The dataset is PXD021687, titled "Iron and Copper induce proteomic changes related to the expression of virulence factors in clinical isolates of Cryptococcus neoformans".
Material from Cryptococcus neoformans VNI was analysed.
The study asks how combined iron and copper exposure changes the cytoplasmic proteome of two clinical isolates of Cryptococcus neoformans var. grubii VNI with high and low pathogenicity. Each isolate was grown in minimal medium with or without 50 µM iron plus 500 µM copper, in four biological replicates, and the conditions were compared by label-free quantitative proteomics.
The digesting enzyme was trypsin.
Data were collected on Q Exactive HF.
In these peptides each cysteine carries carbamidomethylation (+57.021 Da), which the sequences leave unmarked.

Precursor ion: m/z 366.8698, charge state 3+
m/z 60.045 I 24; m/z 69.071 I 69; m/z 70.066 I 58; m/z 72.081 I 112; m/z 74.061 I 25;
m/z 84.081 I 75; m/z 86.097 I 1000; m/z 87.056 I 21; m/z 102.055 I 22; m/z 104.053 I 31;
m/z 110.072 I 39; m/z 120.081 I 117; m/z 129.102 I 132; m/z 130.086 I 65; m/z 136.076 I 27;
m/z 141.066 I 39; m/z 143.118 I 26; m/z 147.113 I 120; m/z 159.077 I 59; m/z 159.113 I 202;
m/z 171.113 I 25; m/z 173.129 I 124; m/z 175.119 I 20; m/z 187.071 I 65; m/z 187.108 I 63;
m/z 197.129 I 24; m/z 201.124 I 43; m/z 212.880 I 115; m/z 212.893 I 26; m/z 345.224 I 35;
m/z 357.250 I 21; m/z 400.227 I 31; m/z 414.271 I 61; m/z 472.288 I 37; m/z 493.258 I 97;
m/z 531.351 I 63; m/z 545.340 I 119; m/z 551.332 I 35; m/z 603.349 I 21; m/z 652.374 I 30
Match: IGEFTHGPLK
Match confidence: confident
Formula: C51H79N13O14 | Calculated monoisotopic mass: 1097.5869 Da | Share of listed intensity explained: 63% | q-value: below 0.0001 | Species: Cryptococcus neoformans | Measured neutral mass: 1097.588 Da
Assigned peaks: 70.066 (immonium P); 74.061 (y1 2+); 84.081 (immonium K-NH3); 86.097 (immonium L/I); 102.055 (immonium E); 110.072 (immonium H); 120.081 (immonium F); 129.102 (y1-H2O); 130.086 (y1-NH3); 143.118 (a2); 147.113 (y1); 159.077 (GE-CO internal); 171.113 (b2); 187.071 (GE internal); 357.250 (y3); 400.227 (y7 2+); 414.271 (y4); 493.258 (y9 2+); 551.332 (y5); 652.374 (y6)